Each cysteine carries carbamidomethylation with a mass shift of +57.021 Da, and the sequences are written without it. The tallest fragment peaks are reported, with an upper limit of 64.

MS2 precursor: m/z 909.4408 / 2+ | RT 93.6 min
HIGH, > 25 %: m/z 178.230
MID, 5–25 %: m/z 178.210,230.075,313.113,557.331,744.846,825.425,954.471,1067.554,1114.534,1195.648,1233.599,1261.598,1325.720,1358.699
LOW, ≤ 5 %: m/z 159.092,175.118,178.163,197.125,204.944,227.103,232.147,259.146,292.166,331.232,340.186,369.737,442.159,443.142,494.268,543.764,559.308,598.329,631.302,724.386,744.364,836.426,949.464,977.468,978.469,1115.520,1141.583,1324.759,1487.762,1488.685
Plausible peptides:
- NDTEYKLETMVGVYR [near certain, 99%]
Modifications: none
Elemental formula: C79H124N20O27S
Monoisotopic mass: 1816.8665 Da
Intensity explained: 33%
Neutral mass: 1816.867 Da
Fragment assignments: 175.118 y1+; 494.268 y4+; 724.386 y6+; 825.425 y7+; 954.471 y8+; 1067.554 y9+; 1195.648 y10+; 598.329 y10++; 1358.699 y11+; 1487.762 y12+; 230.075 b2+; 313.113 b3-H2O+; 442.159 b4-H2O+; 443.142 b4-NH3+

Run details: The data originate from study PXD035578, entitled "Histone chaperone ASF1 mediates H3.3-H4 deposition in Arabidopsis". The sample was obtained from Arabidopsis thaliana. The study asks whether the Arabidopsis histone chaperone ASF1 works with the HIRA (H3.3) or CAF-1 (H3.1) deposition pathway. Immunoprecipitation-mass spectrometry of tagged ASF1A and ASF1B from inflorescences identified interacting proteins, alongside genetic, chromatin and transcriptomic analyses of asf1 mutants. Experimental condition: strain: Col-0; method: IP-MS, 140 min gradient, Orbitrap. Digestion protease: trypsin. Fragmentation was carried out by HCD.